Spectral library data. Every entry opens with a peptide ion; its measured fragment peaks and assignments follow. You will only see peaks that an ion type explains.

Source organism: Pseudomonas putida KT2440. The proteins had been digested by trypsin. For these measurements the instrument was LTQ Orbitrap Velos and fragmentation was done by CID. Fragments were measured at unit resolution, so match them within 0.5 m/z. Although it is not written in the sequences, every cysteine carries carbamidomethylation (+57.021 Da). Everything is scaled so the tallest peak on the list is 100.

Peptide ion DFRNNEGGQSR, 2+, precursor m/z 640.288
504.15	11	y5
509.29	2	y9 2+
582.89	100	y10 2+
747.30	3	y7
776.24	5	b6
777.18	2	b6 iso1
861.27	8	y8
Assignment confidence: 0.99

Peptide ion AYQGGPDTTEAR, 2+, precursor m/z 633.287
207.13	13	a2
235.07	12	b2
363.26	15	b3
375.26	14	y3
449.12	13	a5
458.23	16	y4-H2O
477.25	24	b5
516.26	70	y10 2+
559.24	15	y5-H2O
597.73	81	y11 2+
689.32	20	b7
789.30	76	y7
846.23	41	y8
847.42	20	y8 iso1
903.29	100	y9
904.28	41	y9 iso1
Assignment confidence: 0.99

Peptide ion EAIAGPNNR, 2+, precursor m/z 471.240
175.07	3	y1
183.05	4	b2-H2O
200.99	12	b2
289.22	3	y2
296.18	35	b3-H2O
367.22	32	b4-H2O
368.19	6	b4-H2O iso1
371.24	14	y7 2+
385.21	10	b4 or y3-H2O
424.17	19	b5-H2O
424.99	6	b5-H2O iso1
442.25	9	b5
443.26	4	b5 iso1
500.16	39	y4
501.20	7	y4 iso1
540.18	5	y5-NH3
557.19	100	y5
558.19	28	y5 iso1
611.25	3	y6-NH3
628.24	67	y6
629.26	17	y6 iso1
741.29	7	y7
742.34	2	y7 iso1
Assignment confidence: 0.99

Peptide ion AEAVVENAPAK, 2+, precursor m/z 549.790
201.02	16	b2
272.14	21	b3
315.27	21	y3 or y6 2+
371.23	22	b4
449.87	12	y9 2+
453.19	13	b5-NH3
470.23	23	b5
500.21	13	y5
629.26	41	y6
728.29	100	y7
729.29	25	y7 iso1
784.29	19	b8
827.40	21	y8
898.43	24	y9
899.40	15	y9 iso1
Assignment confidence: 0.99

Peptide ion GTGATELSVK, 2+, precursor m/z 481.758
147.14	13	y1
158.97	12	b2
197.98	21	b3-H2O
287.16	20	b4
333.25	30	y3
388.23	11	b5
446.15	86	y4
499.16	25	b6-H2O
517.14	16	b6
575.22	53	y5
576.20	13	y5 iso1
612.26	15	b7-H2O
676.25	90	y6
677.30	26	y6 iso1
717.38	24	b8
747.31	21	y7
798.37	15	b9-H2O
804.39	100	y8
805.43	49	y8 iso1
Assignment confidence: 0.99

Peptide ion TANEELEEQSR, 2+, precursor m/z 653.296
244.07	11	y2-H2O
262.15	15	y2
390.27	36	y3
519.09	52	y4
545.16	15	b5
567.71	33	y9 2+
761.21	100	y6
762.22	37	y6 iso1
890.33	64	y7
891.33	39	y7 iso1
1133.35	15	y9
Assignment confidence: 0.99